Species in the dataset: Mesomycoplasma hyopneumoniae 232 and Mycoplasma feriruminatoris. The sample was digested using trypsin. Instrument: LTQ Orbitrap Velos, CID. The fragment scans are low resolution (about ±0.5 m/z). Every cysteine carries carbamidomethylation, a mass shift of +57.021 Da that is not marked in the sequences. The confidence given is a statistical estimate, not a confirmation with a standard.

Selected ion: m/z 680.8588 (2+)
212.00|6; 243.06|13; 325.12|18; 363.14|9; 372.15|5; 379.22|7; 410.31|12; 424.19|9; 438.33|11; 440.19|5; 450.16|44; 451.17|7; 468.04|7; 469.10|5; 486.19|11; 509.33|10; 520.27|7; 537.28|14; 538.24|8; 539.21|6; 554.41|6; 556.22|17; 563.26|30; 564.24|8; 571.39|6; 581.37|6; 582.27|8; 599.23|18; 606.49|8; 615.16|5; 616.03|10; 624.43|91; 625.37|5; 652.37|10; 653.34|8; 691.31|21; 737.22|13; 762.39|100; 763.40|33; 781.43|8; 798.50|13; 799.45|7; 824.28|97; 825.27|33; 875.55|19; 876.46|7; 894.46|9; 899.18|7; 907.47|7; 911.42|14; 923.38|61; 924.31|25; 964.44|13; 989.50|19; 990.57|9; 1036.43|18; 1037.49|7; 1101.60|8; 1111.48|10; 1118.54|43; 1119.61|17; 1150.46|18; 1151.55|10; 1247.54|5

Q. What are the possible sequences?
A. IEENLAQISTDK
Probability: 0.90

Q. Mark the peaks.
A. 243.06 b2 | 363.14 y3 | 372.15 b3 | 438.33 y8++ | 450.16 y4 | 451.17 y4 isotope | 468.04 b4-H2O | 486.19 b4 | 563.26 y5 | 564.24 y5 isotope | 571.39 a5 | 581.37 b5-H2O | 582.27 b5-NH3 | 599.23 b5 | 624.43 y11++ | 652.37 b6-H2O | 691.31 y6 | 762.39 y7 | 763.40 y7 isotope | 781.43 b7-NH3 | 798.50 b7 | 799.45 b7 isotope | 875.55 y8 | 876.46 y8 isotope | 894.46 b8-NH3 | 911.42 b8 | 989.50 y9 | 990.57 y9 isotope | 1101.60 y10-NH3 | 1118.54 y10 | 1119.61 y10 isotope | 1247.54 y11

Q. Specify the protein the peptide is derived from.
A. Oligopeptide transport system permease protein (oppF, Q600F7, Mesomycoplasma hyopneumoniae), residues 175 to 186.

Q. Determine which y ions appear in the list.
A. y3, y4, y5, y6, y7, y8, y9, y10 and y11.

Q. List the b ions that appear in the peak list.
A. b2, b3, b4, b5, b7 and b8.